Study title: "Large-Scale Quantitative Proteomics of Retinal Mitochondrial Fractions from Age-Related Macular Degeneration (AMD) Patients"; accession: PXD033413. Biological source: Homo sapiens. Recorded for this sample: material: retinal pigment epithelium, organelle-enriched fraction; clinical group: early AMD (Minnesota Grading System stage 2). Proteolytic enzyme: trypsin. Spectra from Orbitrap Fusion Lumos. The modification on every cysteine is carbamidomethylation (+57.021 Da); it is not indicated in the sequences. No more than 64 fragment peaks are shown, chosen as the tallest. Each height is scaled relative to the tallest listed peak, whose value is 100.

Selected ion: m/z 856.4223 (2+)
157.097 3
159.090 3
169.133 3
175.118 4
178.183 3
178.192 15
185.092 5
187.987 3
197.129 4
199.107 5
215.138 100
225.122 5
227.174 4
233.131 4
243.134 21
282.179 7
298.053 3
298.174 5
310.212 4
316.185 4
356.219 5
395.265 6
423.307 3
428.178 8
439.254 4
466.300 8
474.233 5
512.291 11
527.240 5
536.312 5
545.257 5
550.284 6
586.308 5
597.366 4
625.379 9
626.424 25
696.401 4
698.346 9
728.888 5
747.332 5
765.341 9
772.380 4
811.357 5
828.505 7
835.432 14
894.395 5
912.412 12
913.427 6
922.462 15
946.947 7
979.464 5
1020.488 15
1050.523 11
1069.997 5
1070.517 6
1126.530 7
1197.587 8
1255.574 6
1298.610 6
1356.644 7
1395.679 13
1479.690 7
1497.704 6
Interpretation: ELLTEFGYKGEETPV
P(correct): 99%
Modifications: none
Monoisotopic mass: 1710.8352 Da
Error: -3.0 ppm
Share of listed intensity explained: 40%
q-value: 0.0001
Precursor neutral mass: 1710.830 Da
Termini: one end was not made by the enzyme
Order not shown by the fragments: E1-L2, Y8-E12, P14-V15
Assignments:
215.138  y2
243.134  b2
922.462  y8
1126.530  y10
1479.690  b13-H2O
1356.644  y12
1255.574  y11
1497.704  b13
356.219  b3
979.464  y9
586.308  b5
225.122  b2-H2O
298.174  y3-H2O
439.254  b4-H2O
316.185  y3
772.380  b7-H2O
197.129  y2-H2O